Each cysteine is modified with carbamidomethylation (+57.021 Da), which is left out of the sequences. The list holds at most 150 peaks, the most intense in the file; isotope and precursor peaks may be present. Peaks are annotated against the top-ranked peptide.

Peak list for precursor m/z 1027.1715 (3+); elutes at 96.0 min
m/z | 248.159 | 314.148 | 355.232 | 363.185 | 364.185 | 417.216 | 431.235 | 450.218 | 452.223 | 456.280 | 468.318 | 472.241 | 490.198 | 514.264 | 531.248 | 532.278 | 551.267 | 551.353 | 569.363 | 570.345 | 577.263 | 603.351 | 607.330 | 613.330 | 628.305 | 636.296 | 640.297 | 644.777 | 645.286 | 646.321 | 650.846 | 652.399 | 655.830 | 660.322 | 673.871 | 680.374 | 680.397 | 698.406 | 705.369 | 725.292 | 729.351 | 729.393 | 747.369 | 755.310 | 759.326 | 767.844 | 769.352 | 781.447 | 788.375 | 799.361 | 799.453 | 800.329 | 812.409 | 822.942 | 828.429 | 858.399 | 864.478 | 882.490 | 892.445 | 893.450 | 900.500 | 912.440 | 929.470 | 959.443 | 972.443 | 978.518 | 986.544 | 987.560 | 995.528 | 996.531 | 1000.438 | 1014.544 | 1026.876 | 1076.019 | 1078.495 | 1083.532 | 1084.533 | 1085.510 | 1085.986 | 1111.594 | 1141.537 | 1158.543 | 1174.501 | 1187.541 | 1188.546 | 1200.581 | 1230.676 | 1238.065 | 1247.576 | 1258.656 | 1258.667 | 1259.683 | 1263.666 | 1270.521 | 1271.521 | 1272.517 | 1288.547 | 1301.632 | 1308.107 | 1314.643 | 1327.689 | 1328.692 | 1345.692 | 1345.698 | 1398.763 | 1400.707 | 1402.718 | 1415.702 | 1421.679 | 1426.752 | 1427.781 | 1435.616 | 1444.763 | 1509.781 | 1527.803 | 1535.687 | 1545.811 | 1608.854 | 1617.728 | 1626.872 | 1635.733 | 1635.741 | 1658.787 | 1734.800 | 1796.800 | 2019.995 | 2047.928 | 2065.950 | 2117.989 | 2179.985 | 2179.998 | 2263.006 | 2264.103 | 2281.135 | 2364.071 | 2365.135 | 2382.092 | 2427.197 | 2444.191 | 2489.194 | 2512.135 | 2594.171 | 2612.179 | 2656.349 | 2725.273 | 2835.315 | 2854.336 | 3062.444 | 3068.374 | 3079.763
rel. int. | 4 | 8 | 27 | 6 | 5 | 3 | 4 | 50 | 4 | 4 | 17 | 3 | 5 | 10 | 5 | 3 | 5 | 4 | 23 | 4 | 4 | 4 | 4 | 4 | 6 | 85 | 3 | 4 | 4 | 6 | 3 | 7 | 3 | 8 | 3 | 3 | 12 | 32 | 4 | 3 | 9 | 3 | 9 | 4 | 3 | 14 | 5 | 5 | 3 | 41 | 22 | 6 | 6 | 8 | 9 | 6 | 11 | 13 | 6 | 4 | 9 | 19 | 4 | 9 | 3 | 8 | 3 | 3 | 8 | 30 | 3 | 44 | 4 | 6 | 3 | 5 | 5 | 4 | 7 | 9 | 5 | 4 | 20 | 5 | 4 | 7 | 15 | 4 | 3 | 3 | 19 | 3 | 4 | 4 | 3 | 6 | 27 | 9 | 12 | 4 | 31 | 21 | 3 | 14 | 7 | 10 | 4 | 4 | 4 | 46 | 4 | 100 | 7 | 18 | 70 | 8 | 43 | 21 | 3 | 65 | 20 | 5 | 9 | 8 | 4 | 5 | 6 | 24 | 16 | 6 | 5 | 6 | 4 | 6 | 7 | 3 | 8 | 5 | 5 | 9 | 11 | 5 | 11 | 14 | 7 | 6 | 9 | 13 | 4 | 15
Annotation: y2 = 248.159, b3 = 355.232, y3 = 363.185, y4 = 450.218, internal LQLT = 456.280, b4 = 468.318, internal QLTE = 472.241, internal NDM(ox)L = 490.198, internal PFSVT = 532.278, b5-H2O = 551.353, b5 = 569.363, y5 = 636.296, y10^2+ = 644.777, b6-H2O = 680.397, b6 = 698.406, y12-NH3^2+ = 759.326, y12^2+ = 767.844, b7-H2O = 781.447, y6 = 799.361, b7 = 799.453, b8-H2O = 882.490, b8 = 900.500, y7 = 912.440, a9 = 986.544, b9-H2O = 996.531, b9 = 1014.544, b10 = 1111.594, y9 = 1174.501, a11 = 1230.676, b11 = 1258.667, y10 = 1288.547, b12-H2O = 1327.689, b12-H2O iso1 = 1328.692, b12 = 1345.698, b13-H2O = 1426.752, y11 = 1435.616, b13 = 1444.763, b14-H2O = 1527.803, b14 = 1545.811, y13-H2O = 1617.728, b15-H2O = 1626.872, y13 = 1635.733, y14 = 1734.800, y17-H2O = 2047.928, y17 = 2065.950, y18 = 2179.998, b20-NH3 = 2264.103, b20 = 2281.135, y20-H2O = 2364.071, y20 = 2382.092, b21 = 2444.191, y22-H2O = 2594.171, y22 = 2612.179, y23 = 2725.273, y24-H2O = 2835.315
Sequences that fit: {"ILQLTETTNPFSVTVFNDM(ox)LYWSDTK": "99%"}
Modifications: oxidation on M19
Formula: C140H211N31O45S
Theoretical neutral mass: 3078.4896 Da
Precursor error: +1.0 ppm
Backbone bonds with an ion: 21 of 25
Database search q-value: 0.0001
Neutral mass: 3078.493 Da
Stretches of unproven order: I1-Q3, D18-M19, T25-K26

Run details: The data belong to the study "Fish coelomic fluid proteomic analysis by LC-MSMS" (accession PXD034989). Protease: trypsin. Mass spectrometer used: timsTOF Pro.